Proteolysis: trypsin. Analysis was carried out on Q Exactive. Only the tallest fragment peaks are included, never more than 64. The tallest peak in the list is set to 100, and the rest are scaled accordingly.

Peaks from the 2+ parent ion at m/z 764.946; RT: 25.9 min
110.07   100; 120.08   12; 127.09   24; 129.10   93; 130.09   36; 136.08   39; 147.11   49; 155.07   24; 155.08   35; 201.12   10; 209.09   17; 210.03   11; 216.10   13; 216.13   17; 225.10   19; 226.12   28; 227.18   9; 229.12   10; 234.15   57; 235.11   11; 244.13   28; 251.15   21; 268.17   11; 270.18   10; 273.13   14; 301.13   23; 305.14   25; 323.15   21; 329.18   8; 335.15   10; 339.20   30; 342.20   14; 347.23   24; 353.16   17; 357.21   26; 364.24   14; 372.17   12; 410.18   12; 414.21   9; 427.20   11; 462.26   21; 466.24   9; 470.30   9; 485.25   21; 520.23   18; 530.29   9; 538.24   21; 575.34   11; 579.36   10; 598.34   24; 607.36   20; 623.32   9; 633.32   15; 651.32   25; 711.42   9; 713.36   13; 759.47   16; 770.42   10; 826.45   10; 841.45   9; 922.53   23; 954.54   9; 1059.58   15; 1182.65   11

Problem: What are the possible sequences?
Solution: DKLLHYALIDLSK [99%]

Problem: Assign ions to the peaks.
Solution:
147.11 y1
234.15 y2
347.23 y3
462.26 y4
575.34 y5
759.47 y7
922.53 y8
1059.58 y9
530.29 y9++
244.13 b2
357.21 b3
470.30 b4
607.36 b5
770.42 b6
841.45 b7
954.54 b8
1182.65 b10
129.10 y1-H2O
130.09 y1-NH3
226.12 b2-H2O
339.20 b3-H2O
216.13 a2
201.12 LS internal
227.18 LL internal
229.12 ID internal
235.11 YA internal
251.15 LH internal
273.13 HY-CO internal
301.13 HY internal
342.20 LID internal
364.24 LLH internal
372.17 HYA internal
414.21 LHY internal
485.25 LHYA internal
110.07 Imm-H
136.08 Imm-Y

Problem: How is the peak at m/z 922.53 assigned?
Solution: m/z 922.53 is y8: the last 8 residues (YALIDLSK), charge 1+.

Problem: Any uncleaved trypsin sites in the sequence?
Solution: 1 (after K2).

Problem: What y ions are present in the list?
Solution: y1, y2, y3, y4, y5, y7, y8 and y9.

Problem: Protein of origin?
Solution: 2-hydroxyisoflavanone synthase (IFS2, Q9SWR5), residues 53 to 65 (other genes whose proteins hold it: 7).